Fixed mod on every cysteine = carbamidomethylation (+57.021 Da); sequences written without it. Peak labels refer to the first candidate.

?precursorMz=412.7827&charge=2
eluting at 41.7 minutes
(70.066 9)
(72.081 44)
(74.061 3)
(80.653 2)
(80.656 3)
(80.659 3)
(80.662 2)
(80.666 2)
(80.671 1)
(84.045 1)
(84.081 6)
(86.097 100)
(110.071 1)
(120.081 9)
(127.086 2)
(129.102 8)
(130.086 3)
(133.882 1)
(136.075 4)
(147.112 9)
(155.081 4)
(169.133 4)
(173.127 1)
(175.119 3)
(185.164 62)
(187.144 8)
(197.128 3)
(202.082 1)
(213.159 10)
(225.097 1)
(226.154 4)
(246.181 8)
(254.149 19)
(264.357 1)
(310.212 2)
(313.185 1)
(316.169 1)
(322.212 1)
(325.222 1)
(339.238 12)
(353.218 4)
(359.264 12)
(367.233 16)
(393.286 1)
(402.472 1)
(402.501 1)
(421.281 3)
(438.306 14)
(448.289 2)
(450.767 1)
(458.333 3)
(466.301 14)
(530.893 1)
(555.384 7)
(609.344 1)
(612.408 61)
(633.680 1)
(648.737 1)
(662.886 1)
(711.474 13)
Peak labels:
| m/z | ion |
|---|---|
| 147.112 | y1 +K |
| 246.181 | y2 +V |
| 359.264 | y3 +L |
| 458.333 | y4 +V |
| 555.384 | y5 +P |
| 612.408 | y6 +G |
| 711.474 | y7 +V |
| 213.159 | b2 +LV |
| 367.233 | b4 +GP |
| 466.301 | b5 +V |
| 129.102 | y1-H2O |
| 130.086 | y1-NH3 |
| 448.289 | b5-H2O |
| 185.164 | a2 |
| 339.238 | a4 |
| 438.306 | a5 |
| 127.086 | internal-GP-CO |
| 155.081 | internal-GP |
| 169.133 | internal-PV-CO |
| 197.128 | internal-PV |
| 254.149 | internal-VGP |
| 310.212 | internal-PVL |
| 353.218 | internal-VGPV |
| 70.066 | imm(P) |
| 72.081 | imm(V) |
| 84.081 | imm(K-NH3) |
| 86.097 | imm(L/I) |
Possible sequences:
- LVGPVLVK [almost certain]
Mods: none | Chemical formula: C40H73N9O9 | Calculated monoisotopic mass: 823.5531 Da | Intensity explained: 86% | Bond coverage: 7 of 7 | From protein: Prefoldin subunit 6 (C4Q4W0) | Protein positions: 58-65 | Neutral mass: 823.551 Da | Stretches of unproven order: none

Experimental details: The specimen is from Schistosoma mansoni. Reanalysis of shotgun proteomics data from dissected esophageal fragments of adult Schistosoma mansoni worms, aimed at characterising esophageal gland proteins (such as MEG proteins) as potential vaccine antigens. The original design compared esophageal fragments with the posterior male body as a reference proteome. Sample conditions: material: esophageal fragment of adult worm; time: adult, 45 days after mouse infection. Digestion enzyme: trypsin. The instrument used was Q Exactive HF.